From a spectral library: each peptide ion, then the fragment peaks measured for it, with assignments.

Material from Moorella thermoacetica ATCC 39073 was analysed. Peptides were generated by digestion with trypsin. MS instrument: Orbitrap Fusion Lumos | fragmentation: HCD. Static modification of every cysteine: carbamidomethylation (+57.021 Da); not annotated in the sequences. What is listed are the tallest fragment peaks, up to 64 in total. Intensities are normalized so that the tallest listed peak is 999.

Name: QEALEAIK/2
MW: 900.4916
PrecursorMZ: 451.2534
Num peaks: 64
129.0663 89
129.1025 531 y1-18
130.0866 417 y1-17
136.0760 377
143.1182 212
147.1131 759 y1
157.1338 221
175.1192 146
178.2520 98
185.1287 136
195.0764 178
197.1286 253
200.1391 76
201.0872 132
212.1033 109
213.0872 180
215.1392 905
218.1501 683
228.1347 81
230.1137 108 a2
240.0981 114 b2-18
241.0820 205 b2-17
243.1341 446
258.1085 71 b2
260.1968 246 y2
265.1185 93
279.0979 143
293.1133 69
299.1398 184
311.1347 96 b3-18
312.1187 131 b3-17
314.1715 256 internal-EAL
327.1344 100
331.2340 374 y3
333.1772 435
347.1927 107
350.1341 89
385.2081 222 internal-ALEA
397.2092 84
418.2295 164
424.2184 126 b4-18
425.2027 103 b4-17
442.1620 329
442.2502 999 precursor-18^2
445.2534 101
460.2773 637 y4
496.2399 344
517.2738 102
531.3146 117
553.2669 343 b5-18
554.2495 71 b5-17
573.3618 385 y5
574.2927 285
585.3354 87
588.3096 72
624.2993 730 b6-18
644.3981 630 y6
659.3032 897
660.3570 138
730.3842 259
737.3839 122 b7-18
770.3381 175
773.4393 110 y7
788.3460 633
Assignment confidence: 99%

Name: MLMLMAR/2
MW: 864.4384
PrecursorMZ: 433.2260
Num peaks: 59
120.0811 25
138.0914 23
141.1024 38
155.1182 116
158.0927 32 y1-17
172.1158 45
173.1282 14
175.1192 175 y1
178.2474 23
182.1294 11
183.1131 149
190.0976 16
200.1396 586
202.0824 70
211.1076 47
217.1372 155 a2
228.1346 80
233.1651 10
245.1321 46 b2
246.1578 10 y2
270.1456 11
280.1299 16
281.1103 27
297.1559 14
305.1610 60
315.1668 55
320.1618 16
322.1880 69
325.1526 12
360.1714 13 y3-17
372.2010 13
377.1958 32 y3
380.7139 29
406.7108 16
407.2062 14
415.7162 27
418.2423 12
419.2502 18
435.2737 36
436.2748 45
490.2816 68 y4
532.2886 19
533.2908 39
549.3151 91
550.3180 177
602.3112 13
618.3367 11
619.3333 39
620.3259 46
621.3220 191 y5
636.3474 344
637.3500 999
647.3340 26
734.4058 66 y6
742.4078 25
743.4017 16
750.4336 67
759.4173 41
760.4189 381
Assignment confidence: 99%

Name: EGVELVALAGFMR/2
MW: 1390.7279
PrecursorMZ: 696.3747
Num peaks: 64
120.0811 32 imm. F
129.1026 62 internal-GV-28
136.0759 32
147.1132 21
157.0972 28 internal-GV
159.0919 20
169.0611 69 b2-18
175.1193 90 y1
178.2524 43
185.1648 29 internal-LV-28
187.0715 151 b2
197.1284 24
201.1231 20 internal-VE-28
213.1601 24 internal-LV
215.1391 36 internal-EL-28
225.1233 17 internal-EL-18
229.1185 98 internal-VE
240.1344 141
243.1339 61 internal-EL
258.1454 20 a3
268.1298 95 b3-18
284.1977 19 internal-LVA
286.1399 142 b3
289.1328 39 y2-17
297.1821 31
300.1548 18
306.1591 24 y2
324.1923 24 internal-VEL-18
342.2032 56 internal-VEL
354.2050 34
369.1786 29
387.1867 22 a4
396.2492 24
397.1723 200 b4-18
399.2265 48 internal-GVEL
415.1827 101 b4
429.1973 25
436.2016 18 y3-17
453.2231 29
464.2510 25
469.2285 24
482.2630 32
483.2458 43
492.2487 18
493.2222 31 y4-17
498.2926 16
500.2735 65 a5
510.2519 318 y4
528.2668 73 b5
564.2606 27 y5-17
581.2872 308 y5
582.3094 23
599.3084 29
609.3243 33 b6-18
627.3325 18 b6
694.3715 335 y6
698.3753 23 b7
748.3862 18 y7-17
765.4087 999 y7
847.4475 16 y8-17
864.4771 776 y8
977.5615 384 y9
1088.5957 29 y10-18
1106.6044 353 y10
Assignment confidence: 99%

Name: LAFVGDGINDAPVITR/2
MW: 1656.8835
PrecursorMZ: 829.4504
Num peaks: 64
110.0718 103
120.0811 899 imm. F
129.1026 140
136.0760 178
143.1178 80 internal-GI-28
147.1129 87
157.1337 147 a2
171.1138 92 internal-GI
175.1190 332 y1
178.2419 215
185.1287 381 b2
186.0883 119
200.1396 101 internal-IN-28
203.0855 87
204.1350 87
219.1495 690 internal-FV-28
228.1348 155 internal-IN
247.1441 367 internal-FV
259.0919 98
262.1197 105
271.1757 110
272.1737 90
276.1659 130 y2
287.1747 294
314.1466 106
332.1975 382 b3
341.2188 173
351.1695 229
361.1870 90
400.2569 79
464.2541 161
535.2914 146
542.3331 80
585.3750 377 y5
587.3148 110
606.3274 187
656.4108 693 y6
689.4000 98
753.4021 171
760.4426 98
771.4399 138 y7
787.4765 121
820.9576 119
824.4312 140
885.4801 364 y8
888.4412 199
889.4763 131
953.4758 88
998.5615 120 y9
1001.5267 137
1003.5409 152
1018.5203 135
1055.5876 372 y10
1070.6042 84
1082.5179 108
1114.6083 138
1170.6149 337 y11
1210.6097 102 y12-17
1211.5900 81
1227.6354 999 y12
1230.6678 188
1245.6526 212
1298.6002 80
1326.7069 179 y13
Assignment confidence: 99%